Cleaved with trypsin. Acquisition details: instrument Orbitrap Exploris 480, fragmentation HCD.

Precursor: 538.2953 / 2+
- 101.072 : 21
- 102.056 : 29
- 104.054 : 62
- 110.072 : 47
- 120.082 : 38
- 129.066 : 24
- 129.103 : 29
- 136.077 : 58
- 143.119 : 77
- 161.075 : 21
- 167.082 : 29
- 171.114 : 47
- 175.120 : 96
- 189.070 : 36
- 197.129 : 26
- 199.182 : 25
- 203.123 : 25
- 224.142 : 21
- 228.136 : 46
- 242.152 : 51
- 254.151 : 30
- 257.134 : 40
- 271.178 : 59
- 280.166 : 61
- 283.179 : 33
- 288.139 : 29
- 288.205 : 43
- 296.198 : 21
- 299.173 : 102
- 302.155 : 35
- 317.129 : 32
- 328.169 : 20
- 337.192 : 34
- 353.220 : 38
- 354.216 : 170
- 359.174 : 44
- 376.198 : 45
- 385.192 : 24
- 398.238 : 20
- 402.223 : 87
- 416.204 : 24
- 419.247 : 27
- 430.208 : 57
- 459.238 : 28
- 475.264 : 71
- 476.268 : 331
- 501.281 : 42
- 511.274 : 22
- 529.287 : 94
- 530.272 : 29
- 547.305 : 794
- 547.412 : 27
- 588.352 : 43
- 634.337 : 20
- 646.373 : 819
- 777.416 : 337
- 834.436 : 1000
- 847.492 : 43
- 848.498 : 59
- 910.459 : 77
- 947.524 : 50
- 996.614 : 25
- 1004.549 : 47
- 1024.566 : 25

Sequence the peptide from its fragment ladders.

With a charge of 2+, the precursor at m/z 538.2953 amounts to 1074.576 Da as a neutral molecule.

y ladder as read from the C-terminus, with water plus a proton (19.018) as the base:
y1 175.120: +156.102 = R
y2 288.205: +113.085 = L/I
y3 419.247: +131.042 = M
y4 476.268: +57.021 = G
y5 547.305: +71.037 = A
y6 646.373: +99.068 = V
y7 777.416: +131.043 = M
y8 834.436: +57.020 = G
y9 947.524: +113.088 = L/I
y10 1004.549: +57.025 = G
Remainder from the last y ion to MH+: 71.03 = A

b series | from N-terminus | start H+ (1.007):
b(n) 129.066: +128.059 = possibly Q, or A + G
b(n) 242.152: +113.086 = L/I
b(n) 299.173: +57.021 = G
b(n) 529.287: +230.114 = possibly M + V

Matched to AGLGMVAGMLR, 1074.568 Da calc. Note that the steps do not separate L from I.

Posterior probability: 99%
What each peak is:
| m/z | ion |
|---|---|
| 101.072 | a2 |
| 104.054 | immonium M |
| 129.066 | b2 |
| 143.119 | internal GL-CO |
| 161.075 | internal GM-CO |
| 171.114 | internal GL |
| 175.120 | y1 |
| 189.070 | internal GM |
| 224.142 | b3-H2O |
| 228.136 | internal GLG |
| 242.152 | b3 |
| 271.178 | y2-NH3 |
| 288.139 | internal GMV |
| 288.205 | y2 |
| 299.173 | b4 |
| 302.155 | internal LGM |
| 402.223 | y3-NH3 |
| 419.247 | y3 |
| 459.238 | y4-NH3 |
| 476.268 | y4 |
| 511.274 | b6-H2O |
| 529.287 | b6 |
| 530.272 | y5-NH3 |
| 547.305 | y5 |
| 646.373 | y6 |
| 777.416 | y7 |
| 834.436 | y8 |
| 947.524 | y9 |
| 1004.549 | y10 |